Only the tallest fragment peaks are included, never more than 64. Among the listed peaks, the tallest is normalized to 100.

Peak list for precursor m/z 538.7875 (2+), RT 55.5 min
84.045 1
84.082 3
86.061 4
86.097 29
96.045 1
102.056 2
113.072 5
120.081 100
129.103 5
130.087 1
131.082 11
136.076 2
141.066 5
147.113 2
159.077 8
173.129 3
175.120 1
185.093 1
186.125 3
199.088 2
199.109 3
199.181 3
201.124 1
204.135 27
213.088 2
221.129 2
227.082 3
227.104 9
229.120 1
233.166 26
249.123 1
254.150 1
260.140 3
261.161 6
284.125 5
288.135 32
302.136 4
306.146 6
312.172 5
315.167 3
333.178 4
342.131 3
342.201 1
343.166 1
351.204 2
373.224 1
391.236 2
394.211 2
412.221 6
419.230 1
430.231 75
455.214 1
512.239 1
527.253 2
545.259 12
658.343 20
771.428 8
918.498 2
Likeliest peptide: GTFIIDPEGK
Conf.: 0.99
Modified residues: none
Theoretical neutral mass: 1075.5550 Da
Error: +5.1 ppm
Explained intensity: 90%
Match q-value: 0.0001
Order taken from the database: G1-T2
Annotation: y1+ +K at 147.113; y2+ +G at 204.135; y3+ +E at 333.178; y4+ +P at 430.231; y5+ +D at 545.259; y6+ +I at 658.343; y7+ +I at 771.428; y8+ +F at 918.498; b2+ +GT at 159.077; b3+ +F at 306.146; b4+ +I at 419.230; y1-H2O+ at 129.103; y1-NH3+ at 130.087; y2-H2O+ at 186.125; y3-H2O+ at 315.167; y4-H2O+ at 412.221; y5-H2O+ at 527.253; b2-H2O+ at 141.066; b3-H2O+ at 288.135; a2+ at 131.082; a4+ at 391.236; int. DP-CO at 185.093; int. PE-CO at 199.109; int. ID-CO at 201.124; int. DP at 213.088; int. TF-CO at 221.129; int. PE at 227.104; int. ID at 229.120; int. FI-CO at 233.166; int. TF at 249.123; int. FI at 261.161; int. PEG at 284.125; int. DPE at 342.131; int. IID at 342.201; int. IDPE at 455.214; Imm-E-H2O at 84.045; Imm-K-NH3 at 84.082; Imm-L/I at 86.097; Imm-E at 102.056; Imm-F at 120.081

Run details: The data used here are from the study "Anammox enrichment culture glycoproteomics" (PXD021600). Organisms in this study: Candidatus Kuenenia stuttgartensis and Candidatus Brocadia sapporoensis. The study characterises the surface-layer protein glycosylation of anammox bacteria, mainly Ca. Kuenenia stuttgartiensis, using a new untargeted glycoproteomics approach that bins glycan masses from high-resolution shotgun proteomics data. Enrichment culture biomass and a gel-isolated putative surface-layer protein of Ca. Brocadia sapporoensis were analysed. Bead-beating lysis, TCA precipitation, reduction/alkylation, trypsin digestion, HLB desalting, optional ZIC glycopeptide enrichment or in-gel digestion; nanoLC C18 on Q Exactive Plus, DDA top10 (MS2 17K or 140K resolution). Conditions of this sample: material: enrichment culture biomass. Cleaved with trypsin. How were the ions fragmented? By HCD.